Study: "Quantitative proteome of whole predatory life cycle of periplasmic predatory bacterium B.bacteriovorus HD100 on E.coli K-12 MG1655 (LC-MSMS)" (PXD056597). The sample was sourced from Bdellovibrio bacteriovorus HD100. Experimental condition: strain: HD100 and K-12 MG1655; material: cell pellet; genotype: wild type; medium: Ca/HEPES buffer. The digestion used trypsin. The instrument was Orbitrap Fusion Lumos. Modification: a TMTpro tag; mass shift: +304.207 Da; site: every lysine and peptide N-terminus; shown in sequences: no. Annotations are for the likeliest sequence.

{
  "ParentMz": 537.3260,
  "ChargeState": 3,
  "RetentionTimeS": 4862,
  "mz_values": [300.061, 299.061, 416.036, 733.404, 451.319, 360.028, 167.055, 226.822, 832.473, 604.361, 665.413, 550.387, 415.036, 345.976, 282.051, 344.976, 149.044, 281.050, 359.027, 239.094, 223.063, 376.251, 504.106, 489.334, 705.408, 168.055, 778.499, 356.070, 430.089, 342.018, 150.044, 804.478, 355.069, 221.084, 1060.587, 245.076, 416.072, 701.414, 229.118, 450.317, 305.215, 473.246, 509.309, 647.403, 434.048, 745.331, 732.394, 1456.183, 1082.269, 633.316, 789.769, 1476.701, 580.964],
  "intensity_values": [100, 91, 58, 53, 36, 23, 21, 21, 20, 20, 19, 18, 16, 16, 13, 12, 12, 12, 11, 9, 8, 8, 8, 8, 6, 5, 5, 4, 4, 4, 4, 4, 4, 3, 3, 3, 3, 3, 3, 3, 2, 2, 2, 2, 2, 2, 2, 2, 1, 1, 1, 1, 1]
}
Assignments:
ion	m/z
cleaved tag	305.215
b1	376.251
y1	451.319
b2	489.334
y2	550.387
b3	604.361
y3-H2O	647.403
y3	665.413
a4	705.408
b4	733.404
y4	778.499
a5	804.478
b5	832.473
b7	1060.587
Proposed peptide: ALDEVLDVK
Reliability: 0.99
PTMs: only the fixed ones | Molecular formula: C60[13C]14H126N12[15N]4O22 | Bond coverage: 8 of 8 | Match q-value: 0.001 | Protein: Protein-P-II uridylyltransferase (glnD, Q6MLQ2) | Location: 346-354 | Observed mass: 1608.956 Da